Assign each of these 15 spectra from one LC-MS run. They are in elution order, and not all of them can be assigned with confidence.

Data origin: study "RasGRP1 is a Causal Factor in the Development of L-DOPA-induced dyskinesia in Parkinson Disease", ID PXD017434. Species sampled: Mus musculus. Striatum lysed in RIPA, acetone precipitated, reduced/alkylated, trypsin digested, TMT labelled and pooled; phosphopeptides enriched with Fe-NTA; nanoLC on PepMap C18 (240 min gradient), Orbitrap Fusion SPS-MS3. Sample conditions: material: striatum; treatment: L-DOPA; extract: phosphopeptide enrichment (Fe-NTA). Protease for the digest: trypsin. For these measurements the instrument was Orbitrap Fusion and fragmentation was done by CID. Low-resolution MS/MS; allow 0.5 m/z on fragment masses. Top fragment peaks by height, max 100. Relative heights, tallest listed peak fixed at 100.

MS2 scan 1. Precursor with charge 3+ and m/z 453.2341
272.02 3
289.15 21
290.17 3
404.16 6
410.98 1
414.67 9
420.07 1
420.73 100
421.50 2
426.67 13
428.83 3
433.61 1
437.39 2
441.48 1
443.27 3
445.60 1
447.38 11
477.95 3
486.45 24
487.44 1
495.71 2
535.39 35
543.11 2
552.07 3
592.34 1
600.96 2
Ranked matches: no peptide assigned

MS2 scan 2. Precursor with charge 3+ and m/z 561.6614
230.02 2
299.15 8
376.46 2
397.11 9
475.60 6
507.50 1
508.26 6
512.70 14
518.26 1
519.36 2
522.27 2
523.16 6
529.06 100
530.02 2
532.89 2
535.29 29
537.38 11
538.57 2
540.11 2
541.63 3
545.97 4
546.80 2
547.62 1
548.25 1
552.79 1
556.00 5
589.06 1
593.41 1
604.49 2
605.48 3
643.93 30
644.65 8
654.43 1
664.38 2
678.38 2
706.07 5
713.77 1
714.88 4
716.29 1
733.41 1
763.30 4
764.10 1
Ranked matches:
1) [+229.1629]-S[+79.9663]PVK[+229.1629]EEVK[+229.1629]: favoured, 80%
2) [+229.1629]-S[+79.9663]PVK[+229.1629]EDIK[+229.1629]: outside chance, 5%
3) something else: outside chance, 15%
More than one peptide fits the precursor and some of the fragments.
Fragment assignments, assuming the first: b1 (397.11), y2 (475.60), p-H3PO4+++ (529.06), y5++ (545.97), y7++ (643.93)

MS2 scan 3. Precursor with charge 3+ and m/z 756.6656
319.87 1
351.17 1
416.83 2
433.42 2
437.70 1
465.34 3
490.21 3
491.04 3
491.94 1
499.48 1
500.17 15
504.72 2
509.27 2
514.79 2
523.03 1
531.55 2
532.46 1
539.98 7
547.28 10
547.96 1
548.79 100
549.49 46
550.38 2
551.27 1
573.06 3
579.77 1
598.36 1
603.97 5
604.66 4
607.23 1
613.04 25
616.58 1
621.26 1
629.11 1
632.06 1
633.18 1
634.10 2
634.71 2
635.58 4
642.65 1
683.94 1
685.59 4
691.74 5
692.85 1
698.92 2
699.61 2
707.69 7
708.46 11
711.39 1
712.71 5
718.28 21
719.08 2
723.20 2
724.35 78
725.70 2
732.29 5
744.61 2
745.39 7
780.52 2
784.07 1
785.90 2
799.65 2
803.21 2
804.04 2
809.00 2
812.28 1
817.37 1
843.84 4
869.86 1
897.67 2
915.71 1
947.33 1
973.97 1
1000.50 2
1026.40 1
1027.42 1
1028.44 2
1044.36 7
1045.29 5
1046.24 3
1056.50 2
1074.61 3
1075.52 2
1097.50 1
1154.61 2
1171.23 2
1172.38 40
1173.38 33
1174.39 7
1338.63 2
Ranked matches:
1) [+229.1629]-SQSS[+79.9663]DTEQPS[+79.9663]PTSGGGK[+229.1629]: uncertain, 60%
2) [+229.1629]-SQS[+79.9663]SDTEQPS[+79.9663]PTSGGGK[+229.1629]: outside chance, 15%
3) [+229.1629]-S[+79.9663]QSSDTEQPS[+79.9663]PTSGGGK[+229.1629]: outside chance, 10%
4) [+229.1629]-SQSSDT[+79.9663]EQPS[+79.9663]PTSGGGK[+229.1629]: outside chance, 5%
Too few site-determining ions to place the modification firmly.
Protein's organism: Mus musculus
Fragment assignments, assuming the first: y3 (490.21), y8++ (500.17), y4 (547.28), y9++ (548.79), y10++ (613.04), b11-H3PO4++ or y6-NH3 (718.28), p-H3PO4+++ (724.35), b7 (1044.36), b7 iso1 (1045.29), b8 (1172.38), b8 iso1 (1173.38), b10-H3PO4 (1338.63)

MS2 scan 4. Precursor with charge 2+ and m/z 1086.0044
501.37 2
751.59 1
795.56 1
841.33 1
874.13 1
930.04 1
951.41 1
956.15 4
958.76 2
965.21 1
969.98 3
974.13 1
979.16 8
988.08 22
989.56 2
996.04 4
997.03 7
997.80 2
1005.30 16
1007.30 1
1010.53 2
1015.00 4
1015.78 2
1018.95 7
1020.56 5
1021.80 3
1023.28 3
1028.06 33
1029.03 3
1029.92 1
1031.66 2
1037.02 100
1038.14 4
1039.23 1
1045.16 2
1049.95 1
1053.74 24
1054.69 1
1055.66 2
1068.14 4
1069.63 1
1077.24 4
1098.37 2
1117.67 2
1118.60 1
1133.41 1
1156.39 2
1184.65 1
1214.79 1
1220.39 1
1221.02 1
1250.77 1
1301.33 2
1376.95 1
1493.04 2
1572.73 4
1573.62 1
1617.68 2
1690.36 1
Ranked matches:
1) [+229.1629]-TST[+79.9663]PVRS[+79.9663]PGGSTM[+15.9949]MK[+229.1629]: uncertain, 45%
2) [+229.1629]-TS[+79.9663]TPVRS[+79.9663]PGGSTM[+15.9949]MK[+229.1629]: outside chance, 15%
3) [+229.1629]-T[+79.9663]STPVRS[+79.9663]PGGSTM[+15.9949]MK[+229.1629]: outside chance, 10%
4) [+229.1629]-TS[+79.9663]TPVRS[+79.9663]PGGSTMM[+15.9949]K[+229.1629]: outside chance, 10%
5) something else: outside chance, 20%
Too few site-determining ions to place the modification firmly.
Protein's organism: Mus musculus
Fragment assignments, assuming the first: b3-H3PO4 (501.37), b7-H3PO4 (1020.56), p-H3PO4++ (1037.02), y8 (1053.74), y8 iso1 (1054.69), p-H2O++ (1077.24), y12 (1572.73), y12 iso1 (1573.62)

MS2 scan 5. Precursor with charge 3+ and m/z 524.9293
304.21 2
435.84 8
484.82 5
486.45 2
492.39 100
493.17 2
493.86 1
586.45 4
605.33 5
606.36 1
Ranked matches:
1) [+229.1629]-LFDVGGQRS[+79.9663]ER: probable, 85%
2) something else: outside chance, 15%
Molecular formula: C61[13C]4H107N19[15N]O23P; Share of listed intensity explained: 90%; Cleavages seen: 2 of 10; Protein's organism: Mus musculus
Fragment assignments: y2 (304.21), y8++ (484.82), p-H3PO4+++ (492.39), b9-H3PO4++ (586.45), b3 (605.33), b3 iso1 (606.36)

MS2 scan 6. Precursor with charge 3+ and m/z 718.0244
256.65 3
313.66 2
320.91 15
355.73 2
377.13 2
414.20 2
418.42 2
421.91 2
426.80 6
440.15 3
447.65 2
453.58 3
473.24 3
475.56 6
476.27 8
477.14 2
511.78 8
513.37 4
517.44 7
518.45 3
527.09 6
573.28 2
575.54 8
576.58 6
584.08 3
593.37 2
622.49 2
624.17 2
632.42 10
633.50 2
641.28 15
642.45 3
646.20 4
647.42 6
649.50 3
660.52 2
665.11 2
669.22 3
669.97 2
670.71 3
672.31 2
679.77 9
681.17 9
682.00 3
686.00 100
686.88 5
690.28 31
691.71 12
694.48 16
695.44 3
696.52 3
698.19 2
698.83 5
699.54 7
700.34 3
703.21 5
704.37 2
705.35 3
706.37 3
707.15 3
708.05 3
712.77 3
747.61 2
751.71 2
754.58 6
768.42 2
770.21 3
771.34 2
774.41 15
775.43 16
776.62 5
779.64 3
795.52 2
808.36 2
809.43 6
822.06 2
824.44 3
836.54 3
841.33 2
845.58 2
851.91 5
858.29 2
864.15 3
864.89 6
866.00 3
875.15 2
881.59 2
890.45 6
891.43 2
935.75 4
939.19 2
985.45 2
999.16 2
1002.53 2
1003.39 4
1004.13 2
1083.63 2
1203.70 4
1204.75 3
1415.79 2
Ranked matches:
1) [+229.1629]-S[+79.9663]GWDPHRGADTVSTK[+229.1629]: outside chance, 30%
2) [+229.1629]-SGWDPHRGADTVS[+79.9663]TK[+229.1629]: outside chance, 25%
3) [+229.1629]-SGWDPHRGADT[+79.9663]VSTK[+229.1629]: outside chance, 5%
4) something else: uncertain, 40%
Too few site-determining ions to place the modification firmly.
Fragment assignments, assuming the first: b3++ (320.91), y7++ (476.27), y11-H2O++ (690.28), b10++ (694.48), y11++ (699.54)

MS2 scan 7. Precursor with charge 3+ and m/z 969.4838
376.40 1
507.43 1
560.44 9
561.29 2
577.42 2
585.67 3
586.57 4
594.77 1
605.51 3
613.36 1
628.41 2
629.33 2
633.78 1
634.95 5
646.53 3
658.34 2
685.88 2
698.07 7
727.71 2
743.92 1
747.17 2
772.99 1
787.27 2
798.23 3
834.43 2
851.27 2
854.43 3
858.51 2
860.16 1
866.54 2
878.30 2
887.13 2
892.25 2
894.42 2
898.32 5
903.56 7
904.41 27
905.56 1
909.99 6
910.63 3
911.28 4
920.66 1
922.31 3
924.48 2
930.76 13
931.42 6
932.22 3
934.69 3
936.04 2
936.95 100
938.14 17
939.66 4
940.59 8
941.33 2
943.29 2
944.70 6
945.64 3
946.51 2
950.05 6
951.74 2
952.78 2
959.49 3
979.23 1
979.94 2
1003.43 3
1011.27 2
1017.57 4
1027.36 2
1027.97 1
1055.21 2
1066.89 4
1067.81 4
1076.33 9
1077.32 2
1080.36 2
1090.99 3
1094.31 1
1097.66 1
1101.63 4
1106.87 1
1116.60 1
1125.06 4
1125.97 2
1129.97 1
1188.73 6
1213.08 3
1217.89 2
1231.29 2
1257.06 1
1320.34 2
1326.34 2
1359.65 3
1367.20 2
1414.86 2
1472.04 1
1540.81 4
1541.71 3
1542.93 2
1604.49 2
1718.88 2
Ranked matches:
1) [+229.1629]-TESVTSGPLSPEGS[+79.9663]PSK[+229.1629]S[+79.9663]PSK[+229.1629]: probable, 90%
2) [+229.1629]-TESVTSGPLSPEGS[+79.9663]PS[+79.9663]K[+229.1629]SPSK[+229.1629]: outside chance, 5%
Too few site-determining ions to place the modification firmly.
Molecular formula: C110[13C]12H205N26[15N]3O47P2; Share of listed intensity explained: 35%; Cleavages seen: 4 of 20; Protein's organism: Mus musculus
Fragment assignments, assuming the first: y3 (560.44), y3 iso1 (561.29), b4 (646.53), y9-H3PO4++ (698.07), y12-H3PO4++ (854.43), y13-H3PO4++ (911.28), p-H3PO4+++ (936.95), b9 (1101.63), b18-H3PO4++ (1125.06), b10 (1188.73), b14-H3PO4 (1540.81), b14-H3PO4 iso1 (1541.71)

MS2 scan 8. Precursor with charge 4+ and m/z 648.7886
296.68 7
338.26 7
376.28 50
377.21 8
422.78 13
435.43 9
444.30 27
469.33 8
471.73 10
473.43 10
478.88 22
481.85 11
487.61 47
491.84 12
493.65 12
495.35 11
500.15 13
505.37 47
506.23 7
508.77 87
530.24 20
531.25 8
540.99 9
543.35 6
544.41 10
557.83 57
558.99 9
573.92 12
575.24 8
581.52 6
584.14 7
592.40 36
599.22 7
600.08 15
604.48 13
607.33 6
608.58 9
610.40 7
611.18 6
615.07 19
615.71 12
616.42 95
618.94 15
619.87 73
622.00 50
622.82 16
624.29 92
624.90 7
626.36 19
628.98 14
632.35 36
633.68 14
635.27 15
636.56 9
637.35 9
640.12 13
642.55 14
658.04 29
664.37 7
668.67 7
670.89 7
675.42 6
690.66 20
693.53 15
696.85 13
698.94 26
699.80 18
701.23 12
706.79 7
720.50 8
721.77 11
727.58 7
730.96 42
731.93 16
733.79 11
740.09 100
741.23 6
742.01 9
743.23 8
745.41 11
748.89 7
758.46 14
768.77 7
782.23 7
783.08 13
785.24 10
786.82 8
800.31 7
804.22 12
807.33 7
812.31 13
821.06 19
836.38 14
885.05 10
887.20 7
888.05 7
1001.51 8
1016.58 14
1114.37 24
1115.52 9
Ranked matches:
1) [+229.1629]-ESES[+79.9663]DQEPEEEIGMTSEK[+229.1629]: uncertain, 55%
2) [+229.1629]-ES[+79.9663]ESDQEPEEEIGMTSEK[+229.1629]: uncertain, 45%
Too few site-determining ions to place the modification firmly.
Protein's organism: Mus musculus
Fragment assignments, assuming the first: y3++ (296.68), y1 (376.28), y1 iso1 (377.21), y2 (505.37), y2 iso1 (506.23), b3 (575.24), y3 (592.40), b9-H3PO4++ (622.00), p-H3PO4++++ (624.29), b9++ (670.89), y4-H2O (675.42), y4 (693.53), y11++ (740.09), b13++ (885.05), b7 (1114.37), b7 iso1 (1115.52)

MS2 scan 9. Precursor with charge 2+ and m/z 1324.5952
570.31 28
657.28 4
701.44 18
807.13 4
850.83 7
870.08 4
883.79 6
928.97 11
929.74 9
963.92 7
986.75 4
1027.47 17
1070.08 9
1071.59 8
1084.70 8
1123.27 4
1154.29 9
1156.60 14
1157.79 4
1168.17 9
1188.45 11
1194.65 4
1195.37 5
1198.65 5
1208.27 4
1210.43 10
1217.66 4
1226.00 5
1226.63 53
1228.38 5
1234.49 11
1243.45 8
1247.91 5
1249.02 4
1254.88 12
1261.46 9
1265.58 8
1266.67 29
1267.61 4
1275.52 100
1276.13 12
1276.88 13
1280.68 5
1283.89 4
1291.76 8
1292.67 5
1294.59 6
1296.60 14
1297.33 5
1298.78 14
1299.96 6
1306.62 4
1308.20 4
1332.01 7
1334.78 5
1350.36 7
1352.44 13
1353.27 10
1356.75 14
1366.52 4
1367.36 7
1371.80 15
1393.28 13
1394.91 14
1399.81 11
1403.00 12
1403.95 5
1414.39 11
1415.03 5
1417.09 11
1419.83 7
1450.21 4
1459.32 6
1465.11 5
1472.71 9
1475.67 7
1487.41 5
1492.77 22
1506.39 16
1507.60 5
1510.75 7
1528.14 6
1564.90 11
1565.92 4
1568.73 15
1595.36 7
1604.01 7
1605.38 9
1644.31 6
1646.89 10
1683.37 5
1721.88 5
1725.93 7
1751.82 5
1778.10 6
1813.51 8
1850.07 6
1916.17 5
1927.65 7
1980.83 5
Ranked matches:
1) [+229.1629]-ASLS[+79.9663]PM[+15.9949]DEPVPDSES[+79.9663]PVEK[+229.1629]: favoured, 75%
2) [+229.1629]-AS[+79.9663]LSPM[+15.9949]DEPVPDSES[+79.9663]PVEK[+229.1629]: outside chance, 10%
3) something else: outside chance, 15%
Too few site-determining ions to place the modification firmly.
Protein's organism: Mus musculus
Fragment assignments, assuming the first: b4-H3PO4 (570.31), y4 (701.44), b7 (1027.47), y7 (1084.70), b8 (1156.60), b8 iso1 (1157.79), y9-H3PO4 (1198.65), p-H3PO4++ (1275.52), y9 (1296.60), y11-NH3 (1475.67), y11 (1492.77), y15 (1980.83)

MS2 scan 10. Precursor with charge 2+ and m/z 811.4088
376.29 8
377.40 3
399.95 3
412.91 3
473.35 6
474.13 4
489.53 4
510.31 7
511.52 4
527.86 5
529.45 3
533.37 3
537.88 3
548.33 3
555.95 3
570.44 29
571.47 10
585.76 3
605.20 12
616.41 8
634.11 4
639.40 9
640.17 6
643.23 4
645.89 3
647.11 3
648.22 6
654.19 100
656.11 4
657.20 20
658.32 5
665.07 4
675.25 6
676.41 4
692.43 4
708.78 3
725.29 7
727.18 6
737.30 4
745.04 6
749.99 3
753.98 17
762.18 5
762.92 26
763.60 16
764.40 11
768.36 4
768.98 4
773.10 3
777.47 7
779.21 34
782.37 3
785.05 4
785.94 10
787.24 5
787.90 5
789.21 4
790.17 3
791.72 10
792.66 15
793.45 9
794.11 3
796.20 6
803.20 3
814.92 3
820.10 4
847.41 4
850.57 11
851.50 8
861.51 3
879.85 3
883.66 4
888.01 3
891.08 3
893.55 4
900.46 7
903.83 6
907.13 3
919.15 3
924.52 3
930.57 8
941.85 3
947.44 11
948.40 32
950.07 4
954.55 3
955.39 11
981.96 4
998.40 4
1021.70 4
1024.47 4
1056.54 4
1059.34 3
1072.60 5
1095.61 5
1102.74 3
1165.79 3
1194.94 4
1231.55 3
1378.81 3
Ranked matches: not identified

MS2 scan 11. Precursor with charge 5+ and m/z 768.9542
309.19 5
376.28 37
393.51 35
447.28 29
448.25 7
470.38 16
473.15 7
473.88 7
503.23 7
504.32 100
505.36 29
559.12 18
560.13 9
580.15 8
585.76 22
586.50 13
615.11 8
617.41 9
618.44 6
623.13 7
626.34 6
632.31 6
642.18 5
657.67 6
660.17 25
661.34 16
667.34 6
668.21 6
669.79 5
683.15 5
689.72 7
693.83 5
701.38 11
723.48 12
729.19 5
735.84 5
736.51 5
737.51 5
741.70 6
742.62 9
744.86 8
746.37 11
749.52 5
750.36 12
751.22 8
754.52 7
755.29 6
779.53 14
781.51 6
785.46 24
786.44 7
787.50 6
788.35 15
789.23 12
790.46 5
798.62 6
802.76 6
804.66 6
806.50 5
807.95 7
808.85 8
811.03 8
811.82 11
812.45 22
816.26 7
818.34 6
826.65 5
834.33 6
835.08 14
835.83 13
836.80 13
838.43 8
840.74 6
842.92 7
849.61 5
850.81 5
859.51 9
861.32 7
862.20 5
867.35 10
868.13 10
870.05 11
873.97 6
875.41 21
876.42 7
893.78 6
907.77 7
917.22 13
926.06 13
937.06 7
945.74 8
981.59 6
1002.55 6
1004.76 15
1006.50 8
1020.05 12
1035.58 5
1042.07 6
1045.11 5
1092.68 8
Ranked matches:
1) [+42.0106]-AESSAATQSPSVSSSSSGAEPSALGGGGGS[+79.9663]PGAC[+57.0215]PALGAK[+229.1629]: outside chance, 25%
2) [+42.0106]-AESSAATQSPS[+79.9663]VSSSSSGAEPSALGGGGGSPGAC[+57.0215]PALGAK[+229.1629]: outside chance, 15%
3) [+42.0106]-AESSAATQSPSVS[+79.9663]SSSSGAEPSALGGGGGSPGAC[+57.0215]PALGAK[+229.1629]: outside chance, 10%
4) [+42.0106]-AESSAATQS[+79.9663]PSVSSSSSGAEPSALGGGGGSPGAC[+57.0215]PALGAK[+229.1629]: outside chance, 10%
5) something else: uncertain, 40%
Too few site-determining ions to place the modification firmly.
Fragment assignments, assuming the first: y1 (376.28), y6++ (393.51), y2 (447.28), y2 iso1 (448.25), y3 (504.32), y3 iso1 (505.36), b6 (559.12), b6 iso1 (560.13), y4 (617.41), b7 (660.17), y6 (785.46), y6 iso1 (786.44), b8 (788.35), y16++ (811.82), b9 (875.41), b9 iso1 (876.42), b20++ (926.06)

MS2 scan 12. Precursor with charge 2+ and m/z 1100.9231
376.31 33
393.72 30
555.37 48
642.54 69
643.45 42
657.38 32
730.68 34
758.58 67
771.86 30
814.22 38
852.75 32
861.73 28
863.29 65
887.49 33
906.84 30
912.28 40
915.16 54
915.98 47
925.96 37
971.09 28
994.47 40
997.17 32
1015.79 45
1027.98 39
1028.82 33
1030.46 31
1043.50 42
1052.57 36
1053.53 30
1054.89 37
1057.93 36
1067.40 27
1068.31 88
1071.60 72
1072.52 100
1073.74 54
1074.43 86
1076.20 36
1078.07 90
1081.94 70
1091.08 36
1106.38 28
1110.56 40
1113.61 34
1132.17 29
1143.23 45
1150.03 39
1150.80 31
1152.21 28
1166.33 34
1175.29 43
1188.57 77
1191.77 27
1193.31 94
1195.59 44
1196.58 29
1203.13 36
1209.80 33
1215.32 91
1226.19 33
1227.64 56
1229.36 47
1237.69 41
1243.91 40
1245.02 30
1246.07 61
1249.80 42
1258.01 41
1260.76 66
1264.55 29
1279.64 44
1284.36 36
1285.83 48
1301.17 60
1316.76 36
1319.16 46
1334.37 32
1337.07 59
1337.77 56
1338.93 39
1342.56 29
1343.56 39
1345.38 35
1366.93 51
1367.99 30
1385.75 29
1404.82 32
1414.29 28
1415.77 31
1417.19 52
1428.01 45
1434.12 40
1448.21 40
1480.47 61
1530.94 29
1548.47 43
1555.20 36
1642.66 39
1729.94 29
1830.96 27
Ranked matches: unassigned

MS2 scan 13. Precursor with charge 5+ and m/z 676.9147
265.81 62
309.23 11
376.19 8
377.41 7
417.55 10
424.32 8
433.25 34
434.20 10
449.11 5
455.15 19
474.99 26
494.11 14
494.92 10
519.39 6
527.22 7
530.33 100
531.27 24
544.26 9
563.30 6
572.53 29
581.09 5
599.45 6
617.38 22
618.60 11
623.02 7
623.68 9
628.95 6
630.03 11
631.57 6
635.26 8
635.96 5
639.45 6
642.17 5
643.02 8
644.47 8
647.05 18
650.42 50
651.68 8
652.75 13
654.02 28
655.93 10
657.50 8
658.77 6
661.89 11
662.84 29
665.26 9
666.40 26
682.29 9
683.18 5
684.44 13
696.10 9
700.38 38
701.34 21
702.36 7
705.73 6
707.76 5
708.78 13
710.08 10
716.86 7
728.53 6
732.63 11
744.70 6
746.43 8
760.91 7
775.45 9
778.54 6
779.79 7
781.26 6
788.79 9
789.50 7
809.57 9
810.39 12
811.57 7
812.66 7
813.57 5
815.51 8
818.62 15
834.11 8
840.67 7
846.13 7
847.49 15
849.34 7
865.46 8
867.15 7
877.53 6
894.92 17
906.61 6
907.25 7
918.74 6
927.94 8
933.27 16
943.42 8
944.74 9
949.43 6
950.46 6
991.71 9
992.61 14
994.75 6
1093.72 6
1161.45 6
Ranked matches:
1) [+229.1629]-GYSYFTGSS[+79.9663]PPLS[+79.9663]PSTPSESPTFSPGK[+229.1629]: outside chance, 20%
2) [+229.1629]-GYSYFTGSS[+79.9663]PPLSPSTPSES[+79.9663]PTFSPGK[+229.1629]: outside chance, 15%
3) [+229.1629]-GYSYFTGS[+79.9663]SPPLS[+79.9663]PSTPSESPTFSPGK[+229.1629]: outside chance, 5%
4) [+229.1629]-GYSYFTGSS[+79.9663]PPLSPST[+79.9663]PSESPTFSPGK[+229.1629]: outside chance, 5%
5) something else: uncertain, 55%
Too few site-determining ions to place the modification firmly.
Fragment assignments, assuming the first: y3++ (265.81), y4++ (309.23), y1 (376.19), y2 (433.25), y2 iso1 (434.20), y3 (530.33), y3 iso1 (531.27), y4-H2O (599.45), y4 (617.38), b4-H2O (682.29), b4 (700.38), b4 iso1 (701.34), y5-H2O (746.43), b13-H3PO4++ (818.62), b5 or y6-H2O (847.49), y6 (865.46)

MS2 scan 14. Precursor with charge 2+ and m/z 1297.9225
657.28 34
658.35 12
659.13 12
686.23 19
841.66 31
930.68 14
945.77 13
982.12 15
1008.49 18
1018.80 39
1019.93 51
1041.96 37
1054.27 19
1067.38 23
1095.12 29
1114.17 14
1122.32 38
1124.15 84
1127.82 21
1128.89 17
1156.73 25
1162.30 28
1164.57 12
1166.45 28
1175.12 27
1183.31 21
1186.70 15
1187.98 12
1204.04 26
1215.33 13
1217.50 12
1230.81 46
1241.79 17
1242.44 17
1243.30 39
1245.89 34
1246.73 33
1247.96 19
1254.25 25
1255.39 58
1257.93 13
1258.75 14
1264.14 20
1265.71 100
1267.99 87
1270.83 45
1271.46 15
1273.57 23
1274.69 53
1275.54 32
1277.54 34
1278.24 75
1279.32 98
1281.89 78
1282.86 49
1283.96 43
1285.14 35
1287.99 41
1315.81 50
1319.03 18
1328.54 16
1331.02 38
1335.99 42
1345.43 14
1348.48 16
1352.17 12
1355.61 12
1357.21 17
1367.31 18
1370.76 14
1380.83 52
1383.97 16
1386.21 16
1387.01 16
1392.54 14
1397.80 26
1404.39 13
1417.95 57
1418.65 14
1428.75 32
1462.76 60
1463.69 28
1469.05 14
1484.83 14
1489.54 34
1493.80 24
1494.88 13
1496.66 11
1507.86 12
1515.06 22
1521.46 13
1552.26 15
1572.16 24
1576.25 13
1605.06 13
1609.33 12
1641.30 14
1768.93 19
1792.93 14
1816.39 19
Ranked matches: no confident match

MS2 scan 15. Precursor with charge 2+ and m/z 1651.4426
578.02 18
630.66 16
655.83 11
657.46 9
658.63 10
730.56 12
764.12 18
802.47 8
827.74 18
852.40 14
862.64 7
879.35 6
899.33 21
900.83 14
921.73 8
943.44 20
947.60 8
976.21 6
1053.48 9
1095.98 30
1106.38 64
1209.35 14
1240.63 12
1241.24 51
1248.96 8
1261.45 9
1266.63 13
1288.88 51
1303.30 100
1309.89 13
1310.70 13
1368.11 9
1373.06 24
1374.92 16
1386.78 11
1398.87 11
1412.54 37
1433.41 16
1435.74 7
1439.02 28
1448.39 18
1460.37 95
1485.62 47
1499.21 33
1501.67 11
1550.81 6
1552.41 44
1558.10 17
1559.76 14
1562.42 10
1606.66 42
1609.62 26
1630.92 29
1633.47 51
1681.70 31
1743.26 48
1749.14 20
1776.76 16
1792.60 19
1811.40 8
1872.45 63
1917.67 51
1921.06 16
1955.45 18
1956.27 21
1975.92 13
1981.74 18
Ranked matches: no peptide assigned